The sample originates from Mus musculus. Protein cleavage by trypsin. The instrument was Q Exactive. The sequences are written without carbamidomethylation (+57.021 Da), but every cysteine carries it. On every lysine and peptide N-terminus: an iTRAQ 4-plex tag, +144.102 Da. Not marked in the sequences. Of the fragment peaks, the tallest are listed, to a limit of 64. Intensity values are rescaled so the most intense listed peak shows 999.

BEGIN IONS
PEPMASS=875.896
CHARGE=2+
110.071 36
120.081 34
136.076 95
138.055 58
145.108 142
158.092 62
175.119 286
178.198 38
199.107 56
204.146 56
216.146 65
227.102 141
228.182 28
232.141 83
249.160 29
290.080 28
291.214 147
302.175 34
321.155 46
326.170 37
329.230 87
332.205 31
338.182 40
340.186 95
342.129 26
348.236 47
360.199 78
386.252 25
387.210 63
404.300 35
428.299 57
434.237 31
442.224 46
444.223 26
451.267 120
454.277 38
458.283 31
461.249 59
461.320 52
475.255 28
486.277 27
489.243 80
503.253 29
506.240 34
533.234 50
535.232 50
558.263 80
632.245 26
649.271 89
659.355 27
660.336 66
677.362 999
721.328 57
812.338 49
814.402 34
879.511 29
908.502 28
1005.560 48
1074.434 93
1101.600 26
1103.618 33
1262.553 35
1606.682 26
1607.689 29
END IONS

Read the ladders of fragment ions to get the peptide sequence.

The 2+ precursor ion, m/z 875.896, has neutral mass 1749.777 Da.

y series, read from the C-terminus, beginning at water plus a proton (19.018):
y1 175.119: +156.101 = R
y2 338.182: +163.063 = Y
y3 451.267: +113.085 = L/I
y5 677.362: +226.095 = possibly E + P (order not shown)
y? 1262.553: +585.191 = a gap, left open
The whole peptide (MH+) lies 488.23 above the last y ion, matching a gap, left open

The b-ion series, read from the N-terminus, with a start of 1.007 (one proton):
b1 232.141: +231.134 = S with the terminal +144.10
b2 360.199: +128.058 = Q
b3 489.243: +129.044 = E
b4 649.271: +160.028 = C(+57.02)
b5 812.338: +163.067 = Y
b7 1074.434: +262.096 = possibly D + F, or M + M (order not shown)

These steps get as far as SQECY<gap 262.096><gap 226.095>LYR, leaving the gaps open. I and L are not distinguished.

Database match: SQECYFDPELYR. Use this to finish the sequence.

262.096: FD, 262.095 by calculation
226.095: PE, 226.095 by calculation
Total: 1749.779 Da calculated, 1749.777 Da from the precursor.

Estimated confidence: 0.99
Interpreted peaks: {"677.362": "y5+", "175.119": "y1+", "145.108": "intact tag", "227.102": "int PE", "451.267": "y3+", "340.186": "int PEL", "136.076": "Imm-Y", "1074.434": "b7+", "649.271": "b4+", "232.141": "b1+", "489.243": "b3+", "360.199": "b2+", "660.336": "y5-NH3+", "158.092": "y1-NH3+", "461.249": "a3+", "204.146": "a1+", "199.107": "int PE-CO", "812.338": "b5+", "321.155": "y2-NH3+", "338.182": "y2+", "1262.553": "y9+", "120.081": "Imm-F", "332.205": "a2+", "434.237": "y3-NH3+", "503.253": "int PELY", "290.080": "int EC", "659.355": "y5-H2O+", "632.245": "b4-NH3+", "342.129": "int DPE"}